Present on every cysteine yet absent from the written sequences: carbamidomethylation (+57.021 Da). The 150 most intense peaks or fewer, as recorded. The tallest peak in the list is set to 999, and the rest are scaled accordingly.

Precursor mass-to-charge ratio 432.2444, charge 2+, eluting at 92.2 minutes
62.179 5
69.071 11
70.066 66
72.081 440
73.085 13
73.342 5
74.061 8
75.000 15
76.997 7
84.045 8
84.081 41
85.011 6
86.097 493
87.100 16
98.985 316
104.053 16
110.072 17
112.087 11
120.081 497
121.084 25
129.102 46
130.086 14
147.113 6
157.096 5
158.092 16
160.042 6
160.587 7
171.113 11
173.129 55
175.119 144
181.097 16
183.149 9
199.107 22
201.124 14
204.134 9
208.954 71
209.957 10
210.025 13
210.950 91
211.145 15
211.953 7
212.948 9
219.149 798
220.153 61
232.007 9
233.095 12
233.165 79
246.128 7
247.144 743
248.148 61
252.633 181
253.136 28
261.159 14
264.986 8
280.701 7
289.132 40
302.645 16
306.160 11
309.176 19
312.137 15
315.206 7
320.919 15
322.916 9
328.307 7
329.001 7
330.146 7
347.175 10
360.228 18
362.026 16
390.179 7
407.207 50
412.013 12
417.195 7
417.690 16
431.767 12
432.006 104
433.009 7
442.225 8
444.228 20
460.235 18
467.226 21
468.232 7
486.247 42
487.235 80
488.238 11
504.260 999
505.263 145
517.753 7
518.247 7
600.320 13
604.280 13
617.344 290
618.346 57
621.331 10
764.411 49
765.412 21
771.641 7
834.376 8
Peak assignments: 175.119 y1, 306.160 y2, 407.207 y3, 504.260 y4, 252.633 y4++, 617.344 y5, 309.176 y5++, 764.411 y6, 247.144 b2, 360.228 b3, 158.092 y1-NH3, 289.132 y2-NH3, 390.179 y3-NH3, 486.247 y4-H2O, 487.235 y4-NH3, 600.320 y5-NH3, 219.149 a2, 171.113 int PT-CO, 181.097 int PT-H2O, 183.149 int IP-CO, 199.107 int PT, 211.145 int IP, 233.095 int TM, 233.165 int FI-CO, 261.159 int FI, 312.137 int PTM-H2O, 330.146 int PTM, 70.066 immonium P, 72.081 immonium V, 74.061 immonium T, 86.097 immonium L/I, 104.053 immonium M, 112.087 immonium R-NH3, 120.081 immonium F, 73.085 immonium V isotope, 87.100 immonium L/I isotope, 121.084 immonium F isotope, 220.153 a2 isotope, 248.148 b2 isotope, 253.136 y4++ isotope, 488.238 y4-NH3 isotope, 505.263 y4 isotope, 618.346 y5 isotope, 765.412 y6 isotope
Likeliest peptide: VFIPTMR
Conf.: 0.99
Modified residues: none
Chemical formula: C40H66N10O9S
Calculated mass: 862.4735 Da
Precursor mass error: +0.9 ppm
Matched intensity: 83%
Neutral mass: 862.474 Da
Stretches of unproven order: none

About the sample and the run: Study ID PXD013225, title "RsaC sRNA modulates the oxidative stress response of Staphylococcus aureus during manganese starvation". The sample under study is from Staphylococcus aureus. Sample details: material: cytoplasmic proteins; method: label-free nanoLC-MS/MS. The protease here was trypsin.